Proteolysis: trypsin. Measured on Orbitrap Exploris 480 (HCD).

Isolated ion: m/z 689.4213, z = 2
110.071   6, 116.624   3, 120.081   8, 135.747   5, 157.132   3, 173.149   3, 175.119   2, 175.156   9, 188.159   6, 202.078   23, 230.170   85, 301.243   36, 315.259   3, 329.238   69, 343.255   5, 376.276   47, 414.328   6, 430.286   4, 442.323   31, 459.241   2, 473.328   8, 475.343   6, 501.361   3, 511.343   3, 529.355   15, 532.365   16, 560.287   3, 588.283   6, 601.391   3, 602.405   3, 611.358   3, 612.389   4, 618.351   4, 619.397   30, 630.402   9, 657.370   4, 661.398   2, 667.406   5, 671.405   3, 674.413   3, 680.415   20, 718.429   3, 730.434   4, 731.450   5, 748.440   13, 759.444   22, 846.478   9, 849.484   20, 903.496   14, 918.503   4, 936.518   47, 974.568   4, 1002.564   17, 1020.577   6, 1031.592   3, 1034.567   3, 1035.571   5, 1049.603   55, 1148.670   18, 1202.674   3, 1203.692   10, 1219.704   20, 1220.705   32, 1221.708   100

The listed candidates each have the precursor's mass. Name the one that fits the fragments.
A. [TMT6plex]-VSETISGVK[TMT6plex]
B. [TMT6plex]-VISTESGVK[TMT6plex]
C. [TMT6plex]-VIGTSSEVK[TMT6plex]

B
The number of matched b and y ions is 10 for A, 16 for B and 8 for C.

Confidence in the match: 0.99
Fragment annotation:
230.170  whole tag
329.238  b1
1049.603  y8
376.276  y1
936.518  y7
301.243  a1
442.323  b2
619.397  y4
759.444  b5
849.484  y6
680.415  precursor-H2O++
1002.564  b8
532.365  y3
529.355  b3
903.496  b7
748.440  y5
846.478  b6
630.402  b4
414.328  a2
475.343  y2
731.450  a5
612.389  b4-H2O
974.568  a8
730.434  y5-H2O
918.503  y7-H2O
501.361  a3
511.343  b3-H2O
602.405  a4
601.391  y4-H2O
1031.592  y8-H2O